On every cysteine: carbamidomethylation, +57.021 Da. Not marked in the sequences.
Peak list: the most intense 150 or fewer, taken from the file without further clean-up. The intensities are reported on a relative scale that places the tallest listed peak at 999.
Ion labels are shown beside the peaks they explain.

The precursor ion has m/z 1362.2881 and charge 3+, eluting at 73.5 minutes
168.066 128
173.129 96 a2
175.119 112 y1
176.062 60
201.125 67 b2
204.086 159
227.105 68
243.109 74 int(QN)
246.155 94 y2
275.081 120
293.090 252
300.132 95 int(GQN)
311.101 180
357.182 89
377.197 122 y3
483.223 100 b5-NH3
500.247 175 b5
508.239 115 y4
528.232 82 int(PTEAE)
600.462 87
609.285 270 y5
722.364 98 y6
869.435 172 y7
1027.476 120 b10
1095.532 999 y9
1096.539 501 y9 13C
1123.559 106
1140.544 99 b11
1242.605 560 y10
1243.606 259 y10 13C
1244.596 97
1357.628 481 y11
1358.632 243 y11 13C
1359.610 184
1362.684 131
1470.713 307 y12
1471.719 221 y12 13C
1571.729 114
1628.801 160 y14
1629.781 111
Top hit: SLGQNPTEAELQNM(+15.99)INEVDADGNGTIDFPEFLTMMAR 0.90
Modified residues: oxidation on M14; Elemental formula: C172H270N46O63S3; Share of listed intensity explained: 75%; Backbone bonds with an ion: 16 of 36; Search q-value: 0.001; Order not shown by the fragments: S1-L2, G3-N5, P6-E10, Q12-N23, G24-T25, P29-E30

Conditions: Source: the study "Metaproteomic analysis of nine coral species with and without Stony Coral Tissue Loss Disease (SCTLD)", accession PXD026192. Recorded for this sample: organism: Colpophyllia natans; material: coral nubbin (tissue with skeleton). The proteins underwent trypsin digestion. Measurements were performed with Orbitrap Fusion Lumos as the instrument.